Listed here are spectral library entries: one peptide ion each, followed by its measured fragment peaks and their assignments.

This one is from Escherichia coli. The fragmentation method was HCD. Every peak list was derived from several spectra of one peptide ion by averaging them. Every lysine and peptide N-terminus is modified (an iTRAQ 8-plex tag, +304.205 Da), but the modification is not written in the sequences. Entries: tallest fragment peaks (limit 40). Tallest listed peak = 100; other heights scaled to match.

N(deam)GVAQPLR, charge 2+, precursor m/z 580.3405
101.072,10 = Imm-Q
110.072,10
139.088,13
143.101,14
145.102,21
145.111,10
147.109,17
149.118,12
157.098,10 = int GV
158.094,14 = y1-NH3
163.099,10
163.112,16
165.119,10
166.103,15
175.120,81 = y1
183.151,17 = int PL-CO
201.185,70
203.185,18
205.192,23
211.146,13 = int PL
219.195,48
221.196,12
223.202,15
271.179,10 = y2-NH3
305.212,15 = cleaved tag
368.232,46 = y3-NH3
385.259,18 = y3
420.240,65 = b1
451.319,12
471.744,13
477.262,14 = b2
562.353,22
576.332,17 = b3
584.358,10 = y5
647.370,14 = b4
740.448,94 = y7
775.429,19 = b5
838.448,13
855.476,100
1017.584,17
ID confidence: high, 99%